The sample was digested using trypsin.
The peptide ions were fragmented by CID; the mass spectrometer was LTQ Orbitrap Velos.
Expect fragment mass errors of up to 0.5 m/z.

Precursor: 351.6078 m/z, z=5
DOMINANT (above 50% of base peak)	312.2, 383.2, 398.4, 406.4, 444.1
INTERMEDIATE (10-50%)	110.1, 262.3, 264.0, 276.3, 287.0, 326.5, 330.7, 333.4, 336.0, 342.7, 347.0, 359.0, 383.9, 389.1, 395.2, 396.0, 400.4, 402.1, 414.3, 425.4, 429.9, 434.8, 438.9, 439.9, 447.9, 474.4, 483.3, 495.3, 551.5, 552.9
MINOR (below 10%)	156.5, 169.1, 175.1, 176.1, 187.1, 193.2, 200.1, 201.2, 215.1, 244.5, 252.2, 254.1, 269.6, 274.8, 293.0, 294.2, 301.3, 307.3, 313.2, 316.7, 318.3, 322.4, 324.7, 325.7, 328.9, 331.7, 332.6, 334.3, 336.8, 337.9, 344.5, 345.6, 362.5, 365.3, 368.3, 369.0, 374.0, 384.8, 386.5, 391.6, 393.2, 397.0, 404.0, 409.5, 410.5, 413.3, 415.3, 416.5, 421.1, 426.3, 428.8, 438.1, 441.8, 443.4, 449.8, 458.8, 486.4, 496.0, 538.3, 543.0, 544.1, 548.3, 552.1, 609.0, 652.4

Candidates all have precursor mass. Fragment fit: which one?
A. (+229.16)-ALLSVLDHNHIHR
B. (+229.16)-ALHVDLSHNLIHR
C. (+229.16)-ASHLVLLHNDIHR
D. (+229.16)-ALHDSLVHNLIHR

Best fit: B
Matched b and y ions by option: 9 for A, 31 for B, 10 for C and 24 for D.

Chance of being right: 99%
Assigned peaks:
ion	m/z
imm(H)	110.1
y1	175.1
b3^2+	276.3
b1	301.3
y2	312.2
b5^2+	383.2
y6^2+	395.2
b9^3+	406.4
b2	414.3
b2 iso1	415.3
y3	425.4
y3 iso1	426.3
y7^2+	438.9
b6^2+	439.9
b10^3+	444.1
y11^3+	447.9
b7-H2O^2+	474.4
b7^2+	483.3
y8^2+	495.3
y4	538.3
b3	551.5
y9^2+	552.9
y5	652.4